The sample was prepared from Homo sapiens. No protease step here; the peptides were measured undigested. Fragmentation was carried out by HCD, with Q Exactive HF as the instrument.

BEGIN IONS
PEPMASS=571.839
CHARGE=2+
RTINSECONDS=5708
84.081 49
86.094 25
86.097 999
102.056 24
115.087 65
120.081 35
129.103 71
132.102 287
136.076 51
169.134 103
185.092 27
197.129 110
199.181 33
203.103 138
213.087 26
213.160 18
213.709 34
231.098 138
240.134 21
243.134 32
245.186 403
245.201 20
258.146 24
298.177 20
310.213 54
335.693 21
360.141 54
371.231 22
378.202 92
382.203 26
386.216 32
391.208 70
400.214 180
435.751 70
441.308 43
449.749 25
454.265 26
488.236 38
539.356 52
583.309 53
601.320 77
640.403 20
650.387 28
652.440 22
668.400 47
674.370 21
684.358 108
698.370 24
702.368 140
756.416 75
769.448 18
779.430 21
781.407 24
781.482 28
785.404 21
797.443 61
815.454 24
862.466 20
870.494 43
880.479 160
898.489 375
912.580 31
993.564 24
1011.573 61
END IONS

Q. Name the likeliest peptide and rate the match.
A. TEEKLTPVLL 0.99

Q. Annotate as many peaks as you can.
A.
132.10	y1
245.19	y2
441.31	y4
912.58	y8
231.10	b2
360.14	b3
488.24	b4
601.32	b5
702.37	b6
400.21	b7^2
898.49	b8
449.75	b8^2
1011.57	b9
213.09	b2-H2O
583.31	b5-H2O
684.36	b6-H2O
781.41	b7-H2O
391.21	b7-H2O^2
880.48	b8-H2O
993.56	b9-H2O
203.10	a2
674.37	a6
870.49	a8
169.13	internal-PV-CO
197.13	internal-PV
213.16	internal-VL
240.13	internal-EK-H2O
258.15	internal-EK
298.18	internal-TPV
310.21	internal-PVL
371.23	internal-EKL
84.08	imm K-NH3
86.10	imm L/I
102.06	imm E

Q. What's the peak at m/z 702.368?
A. m/z 702.368 is due to b6, that is, the first 6 residues (TEEKLT), charge 1+.

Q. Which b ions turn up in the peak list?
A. b2, b3, b4, b5, b6, b7, b8 and b9.

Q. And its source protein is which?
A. Dynactin subunit 2 (DCTN2, Q13561), residues 129 to 138.